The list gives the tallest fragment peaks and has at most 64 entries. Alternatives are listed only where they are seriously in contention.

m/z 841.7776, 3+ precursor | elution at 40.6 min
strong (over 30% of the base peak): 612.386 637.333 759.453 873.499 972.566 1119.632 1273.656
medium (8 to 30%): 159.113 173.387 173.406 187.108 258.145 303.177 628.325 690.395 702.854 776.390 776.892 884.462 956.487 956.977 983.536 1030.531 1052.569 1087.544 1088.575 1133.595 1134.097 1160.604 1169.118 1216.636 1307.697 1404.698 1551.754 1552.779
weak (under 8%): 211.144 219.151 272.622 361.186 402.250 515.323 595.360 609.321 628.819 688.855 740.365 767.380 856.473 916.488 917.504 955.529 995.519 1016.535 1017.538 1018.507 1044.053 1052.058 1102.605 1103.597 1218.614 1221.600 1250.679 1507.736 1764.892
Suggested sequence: SVAYLRPETAQGMFVNFPLVQR
Conf.: 99%
Modifications: none
Calculated mass: 2522.3104 Da
Precursor error: +0.2 ppm
Cleavages seen: 17 of 21
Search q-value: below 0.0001
Source protein: Glycine--tRNA ligase (glyQS, A0A0D8FUN0)
Position in protein: 138-159
Precursor neutral mass: 2522.311 Da
Order not fixed by the main ion series: S1-V2, P7-E8, P18-L19, Q21-R22
What each peak is: 303.177 = y_2+, 402.250 = y_3+, 612.386 = y_5+, 759.453 = y_6+, 873.499 = y_7+, 972.566 = y_8+, 1119.632 = y_9+, 1250.679 = y_10+, 1307.697 = y_11+, 995.519 = y_17++, 1052.058 = y_18++, 1133.595 = y_19++, 1169.118 = y_20++, 187.108 = b_2+, 258.145 = b_3+, 690.395 = b_6+, 916.488 = b_8+, 1017.538 = b_9+, 1088.575 = b_10+, 1216.636 = b_11+, 1273.656 = b_12+, 637.333 = b_12++, 1404.698 = b_13+, 702.854 = b_13++, 1551.754 = b_14+, 776.390 = b_14++, 1764.892 = b_16+, 956.487 = b_17++, 595.360 = y_5-NH3+, 856.473 = y_7-NH3+, 955.529 = y_8-NH3+, 1102.605 = y_9-NH3+, 1160.604 = y_20-NH3++, 628.325 = b_12-H2O++, 628.819 = b_12-NH3++, 767.380 = b_14-H2O++, 159.113 = a_2+, 211.144 = int PL, 361.186 = int FVN, 776.892 = b_14++ M+1, 1134.097 = y_19++ M+1

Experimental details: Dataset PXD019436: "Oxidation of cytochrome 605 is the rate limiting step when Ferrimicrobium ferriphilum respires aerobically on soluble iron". Organism of origin: Ferrimicrobium acidiphilum DSM 19497. Cells lysed in 1% SDS with sonication, reduced with TCEP, alkylated with iodoacetamide, chloroform-methanol precipitated, trypsin digested, SepPak cleaned, basic reverse phase fractionated into 12 fractions; nano C18 LC on Orbitrap Fusion, DDA HCD. Experimental condition: run type: fraction series; strain: DSM 19497; material: cells; fraction: basic reverse phase fraction 05. The proteins were cleaved with trypsin. Spectra were recorded on Orbitrap Fusion using HCD fragmentation.